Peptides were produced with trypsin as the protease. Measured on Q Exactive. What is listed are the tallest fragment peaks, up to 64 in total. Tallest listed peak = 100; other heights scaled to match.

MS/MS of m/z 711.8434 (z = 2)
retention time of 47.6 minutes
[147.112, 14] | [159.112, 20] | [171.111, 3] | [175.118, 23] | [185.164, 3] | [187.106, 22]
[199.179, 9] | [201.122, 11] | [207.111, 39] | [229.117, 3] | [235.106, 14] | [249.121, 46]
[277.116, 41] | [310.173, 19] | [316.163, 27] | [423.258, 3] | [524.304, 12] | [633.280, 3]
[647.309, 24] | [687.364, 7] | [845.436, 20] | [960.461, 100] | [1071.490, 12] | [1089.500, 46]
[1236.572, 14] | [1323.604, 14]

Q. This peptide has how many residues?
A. The peptide is 12 residues long.

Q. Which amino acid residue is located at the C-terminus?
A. Lysine [K].

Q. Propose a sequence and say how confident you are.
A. VSFEDGTYTIYK
Estimated probability: 99%
Also possible: nothing close

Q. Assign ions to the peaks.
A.
960.461,y8+
1089.500,y9+
249.121,internal FE-CO
277.116,internal FE
207.111,internal SF-CO
316.163,b3-H2O+
187.106,b2+
845.436,y7+
159.112,a2+
310.173,y2+
1323.604,y11+
147.112,y1+
1236.572,y10+
235.106,internal SF
1071.490,y9-H2O+
524.304,y4+
687.364,y5+
423.258,y3+

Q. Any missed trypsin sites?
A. Count: 0.

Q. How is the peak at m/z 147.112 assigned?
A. Identity of m/z 147.112: y1+ - the last residue (K), charge 1+.